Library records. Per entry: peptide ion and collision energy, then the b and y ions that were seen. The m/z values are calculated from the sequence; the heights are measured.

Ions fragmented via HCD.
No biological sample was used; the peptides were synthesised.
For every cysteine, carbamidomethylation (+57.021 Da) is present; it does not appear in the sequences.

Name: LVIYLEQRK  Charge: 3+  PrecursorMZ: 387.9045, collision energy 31
147.1128  44 (y1) / 213.1598  35 (b2) / 337.2032  20 (y5 2+) / 418.7349  65 (y6 2+) / 431.2725  27 (y3) / 475.2769  47 (y7 2+) / 524.8111  12 (y8 2+) / 560.3151  51 (y4)
673.3992  100 (y5) / 836.4625  75 (y6)

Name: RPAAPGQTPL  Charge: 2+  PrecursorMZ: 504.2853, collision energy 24
132.1019  1 (y1) / 229.1547  94 (y2) / 254.1611  1 (b2) / 325.1983  1 (b3) / 330.2024  11 (y3) / 339.6877  2 (b7 2+) / 390.2116  11 (b8 2+) / 396.2354  9 (b4)
438.7379  3 (b9 2+) / 550.3096  1 (b6) / 612.3351  6 (y6) / 678.3682  18 (b7) / 683.3723  1 (y7) / 779.4158  100 (b8)

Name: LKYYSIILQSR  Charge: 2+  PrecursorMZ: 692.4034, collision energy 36
175.1190  9 (y1) / 242.1863  26 (b2) / 262.1510  4 (y2) / 390.2096  8 (y3) / 405.2496  23 (b3) / 503.2936  15 (y4) / 568.3130  3 (b4) / 616.3777  24 (y5)
635.8613  5 (y10 2+) / 655.3450  2 (b5) / 729.4617  19 (y6) / 768.4291  1 (b6) / 816.4938  59 (y7) / 979.5571  73 (y8) / 1142.6205  100 (y9) / 1270.7155  1 (y10)

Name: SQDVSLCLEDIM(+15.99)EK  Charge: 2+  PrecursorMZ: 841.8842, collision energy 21
147.1128  6 (y1) / 216.0979  53 (b2) / 276.1554  10 (y2) / 331.1248  78 (b3) / 423.1908  36 (y3) / 430.1932  67 (b4) / 517.2253  22 (b5) / 527.2332  1 (y8 2+)
536.2748  14 (y4) / 583.7752  1 (y9 2+) / 627.2913  3 (y10 2+) / 630.3093  21 (b6) / 651.3018  31 (y5) / 676.8254  3 (y11 2+) / 734.3389  7 (y12 2+) / 780.3444  33 (y6)
790.3400  10 (b7) / 798.3682  3 (y13 2+) / 893.4285  34 (y7) / 903.4241  9 (b8) / 1032.4667  9 (b9) / 1053.4591  78 (y8) / 1147.4935  6 (b10) / 1166.5432  36 (y9)
1253.5752  100 (y10) / 1260.5776  7 (b11) / 1352.6437  15 (y11) / 1407.6130  3 (b12) / 1467.6705  30 (y12) / 1536.6556  2 (b13)

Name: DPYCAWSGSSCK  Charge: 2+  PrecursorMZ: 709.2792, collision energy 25
147.1128  11 (y1) / 213.0870  35 (b2) / 307.1435  11 (y2) / 376.1503  38 (b3) / 394.1755  16 (y3) / 481.2075  8 (y4) / 521.7077  6 (y9 2+) / 536.1810  33 (b4)
538.2290  35 (y5) / 603.2393  29 (y10 2+) / 607.2181  38 (b5) / 625.2610  70 (y6) / 651.7657  39 (y11 2+) / 793.2974  23 (b6) / 811.3403  80 (y7) / 880.3294  9 (b7)
882.3774  100 (y8) / 937.3509  2 (b8) / 1024.3829  4 (b9) / 1042.4081  90 (y9) / 1111.4149  2 (b10) / 1205.4714  33 (y10)

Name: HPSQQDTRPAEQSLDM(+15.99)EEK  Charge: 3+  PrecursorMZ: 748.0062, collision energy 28
147.1128  5 (y1) / 235.1190  88 (b2) / 276.1554  15 (y2) / 405.1980  2 (y3) / 475.7256  2 (b8 2+) / 552.2334  13 (y4) / 667.2603  2 (y5) / 693.2951  33 (b6)
775.3618  100 (y13 2+) / 832.8752  2 (y14 2+) / 845.8926  13 (b15 2+) / 896.9045  3 (y15 2+) / 983.9316  9 (b17 2+) / 995.4350  12 (y8) / 1004.4498  89 (y17 2+) / 1048.4529  7 (b18 2+)
1052.9762  46 (y18 2+) / 1292.5675  2 (y11)

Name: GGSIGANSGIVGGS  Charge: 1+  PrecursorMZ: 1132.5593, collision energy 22
319.1612  2 (y4) / 372.1878  4 (b5) / 443.2249  5 (b6) / 489.2667  4 (y6) / 557.2678  19 (b7) / 576.2988  19 (y7) / 644.2998  15 (b8) / 690.3417  23 (y8)
701.3213  9 (b9) / 761.3788  10 (y9) / 814.4053  64 (b10) / 818.4003  31 (y10) / 913.4738  100 (b11) / 931.4843  8 (y11) / 970.4952  27 (b12) / 1018.5164  7 (y12)
1027.5167  55 (b13)

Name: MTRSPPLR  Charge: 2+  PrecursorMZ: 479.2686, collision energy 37
175.1190  100 (y1) / 233.0954  10 (b2) / 241.6579  5 (y4 2+) / 287.1443  42 (b5 2+) / 335.6707  13 (b6 2+) / 363.2245  10 (y6 2+) / 389.1966  14 (b3) / 413.7483  6 (y7 2+)
476.2286  20 (b4) / 482.3085  37 (y4) / 569.3406  42 (y5) / 783.4182  26 (b7)

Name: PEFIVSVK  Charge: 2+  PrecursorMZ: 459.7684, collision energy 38
147.1128  70 (y1) / 227.1026  100 (b2) / 246.1812  31 (y2) / 333.2133  76 (y3) / 374.1711  69 (b3) / 432.2816  54 (y4) / 487.2551  22 (b4) / 545.3657  18 (y5)
586.3235  6 (b5) / 673.3555  2 (b6) / 692.4341  35 (y6) / 821.4767  25 (y7)

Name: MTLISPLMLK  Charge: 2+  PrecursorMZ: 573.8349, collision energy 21
147.1128  7 (y1) / 233.0954  60 (b2) / 260.1969  2 (y2) / 346.1795  31 (b3) / 457.7908  15 (y8 2+) / 459.2636  19 (b4) / 508.3146  14 (y9 2+) / 546.2956  10 (b5)
601.3742  21 (y5) / 688.4062  100 (y6) / 801.4903  80 (y7) / 914.5743  91 (y8) / 1015.6220  29 (y9)

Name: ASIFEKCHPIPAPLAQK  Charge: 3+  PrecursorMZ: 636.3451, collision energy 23
147.1128  4 (y1) / 272.1605  2 (b3) / 275.1714  2 (y2) / 346.2085  1 (y3) / 362.7213  10 (y7 2+) / 419.2289  1 (b4) / 467.7896  8 (y9 2+) / 487.2317  16 (b8 2+)
535.7581  7 (b9 2+) / 548.2715  1 (b5) / 556.3453  7 (y5) / 592.3000  92 (b10 2+) / 616.3344  3 (y11 2+) / 676.3450  4 (b12 2+) / 680.3819  6 (y12 2+) / 724.4352  100 (y7)
744.9032  7 (y13 2+) / 781.4134  4 (b14 2+) / 816.9319  5 (b15 2+) / 818.4374  24 (y14 2+) / 836.3971  1 (b7) / 837.5193  1 (y8) / 874.9794  5 (y15 2+) / 880.9612  6 (b16 2+)
918.4955  1 (y16 2+) / 934.5720  6 (y9) / 973.4560  18 (b8) / 1183.5929  3 (b10)